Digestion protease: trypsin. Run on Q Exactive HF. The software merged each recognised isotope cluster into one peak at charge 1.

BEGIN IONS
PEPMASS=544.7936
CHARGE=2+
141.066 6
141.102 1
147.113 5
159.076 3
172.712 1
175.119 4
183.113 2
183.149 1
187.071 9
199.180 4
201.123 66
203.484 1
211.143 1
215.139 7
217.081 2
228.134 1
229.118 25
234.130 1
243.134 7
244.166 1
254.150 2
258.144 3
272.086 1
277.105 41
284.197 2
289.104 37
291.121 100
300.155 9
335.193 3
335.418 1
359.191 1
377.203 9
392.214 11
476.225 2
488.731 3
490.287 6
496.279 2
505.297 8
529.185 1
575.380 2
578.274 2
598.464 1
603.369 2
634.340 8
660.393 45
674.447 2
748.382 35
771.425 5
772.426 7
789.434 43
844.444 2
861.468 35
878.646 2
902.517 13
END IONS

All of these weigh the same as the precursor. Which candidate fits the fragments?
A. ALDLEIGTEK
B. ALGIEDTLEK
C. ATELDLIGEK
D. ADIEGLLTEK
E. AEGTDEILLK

Result: D, ADIEGLLTEK. The b and y ions that match come to 4 for A, 2 for B, 1 for C, 9 for D and 1 for E.

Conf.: 99%
Peaks accounted for: 147.113 (y1), 377.203 (y3), 490.287 (y4), 603.369 (y5), 660.393 (y6), 789.434 (y7), 902.517 (y8), 187.071 (b2), 300.155 (b3), 258.144 (y2-18), 359.191 (y3-18), 771.425 (y7-18), 159.076 (a2), 284.197 (internal GLL)